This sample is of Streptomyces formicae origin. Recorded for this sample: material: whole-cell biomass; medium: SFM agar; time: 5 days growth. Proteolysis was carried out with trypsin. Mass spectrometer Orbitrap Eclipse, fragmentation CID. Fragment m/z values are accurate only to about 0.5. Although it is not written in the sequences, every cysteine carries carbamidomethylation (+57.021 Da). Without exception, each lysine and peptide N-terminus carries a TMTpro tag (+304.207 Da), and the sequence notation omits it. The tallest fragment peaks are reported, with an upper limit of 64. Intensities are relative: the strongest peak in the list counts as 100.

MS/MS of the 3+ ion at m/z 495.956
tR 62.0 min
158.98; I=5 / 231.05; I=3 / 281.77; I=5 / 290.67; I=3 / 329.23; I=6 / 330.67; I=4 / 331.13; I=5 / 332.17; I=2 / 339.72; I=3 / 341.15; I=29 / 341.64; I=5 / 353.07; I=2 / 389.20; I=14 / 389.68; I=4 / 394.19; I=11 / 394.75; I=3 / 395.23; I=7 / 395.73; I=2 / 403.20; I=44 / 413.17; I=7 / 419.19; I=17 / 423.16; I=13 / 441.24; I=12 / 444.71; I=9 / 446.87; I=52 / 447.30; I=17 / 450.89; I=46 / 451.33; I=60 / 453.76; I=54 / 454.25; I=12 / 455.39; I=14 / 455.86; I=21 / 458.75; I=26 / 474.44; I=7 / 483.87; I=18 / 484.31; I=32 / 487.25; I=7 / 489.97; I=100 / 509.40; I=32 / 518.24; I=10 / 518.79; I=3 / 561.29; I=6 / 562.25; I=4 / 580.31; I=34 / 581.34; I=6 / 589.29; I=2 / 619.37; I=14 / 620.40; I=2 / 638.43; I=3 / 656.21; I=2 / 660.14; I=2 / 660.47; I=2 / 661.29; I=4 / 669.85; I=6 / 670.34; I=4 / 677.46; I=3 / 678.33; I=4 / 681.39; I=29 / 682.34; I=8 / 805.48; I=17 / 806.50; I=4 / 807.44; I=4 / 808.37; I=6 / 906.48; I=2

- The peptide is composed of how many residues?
  7 residues.

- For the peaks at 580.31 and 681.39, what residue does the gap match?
  The spacing of 101.08 matches threonine (T), whose residue mass is 101.05.

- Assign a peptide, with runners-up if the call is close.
  VNTWTEK (0.99)

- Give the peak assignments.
  Imm-W = 158.98, y2^2+ = 290.67, y3^2+ = 341.15, b4-18^2+ = 394.19, b4^2+ = 403.20, b5-18^2+ = 444.71, y1 = 451.33, b5^2+ = 453.76, p-18^3+ = 489.97, b6-18^2+ = 509.40, b2 or b6^2+ = 518.24, y2 = 580.31, y2 isotope = 581.34, b3 = 619.37, b3 isotope = 620.40, y3 = 681.39, y3 isotope = 682.34, b4 = 805.48, b4 isotope = 806.50, b5 = 906.48

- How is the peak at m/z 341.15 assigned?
  The signal at m/z 341.15 is annotated y3^2+: the last 3 residues (TEK), charge 2+.

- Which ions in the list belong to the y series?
  y1, y2 and y3.

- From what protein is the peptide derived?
  Sugar ABC transporter, sugar-binding protein (KY5_1999c, A0A291Q6B2), residues 256 to 262.

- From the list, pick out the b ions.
  b3, b4 and b5.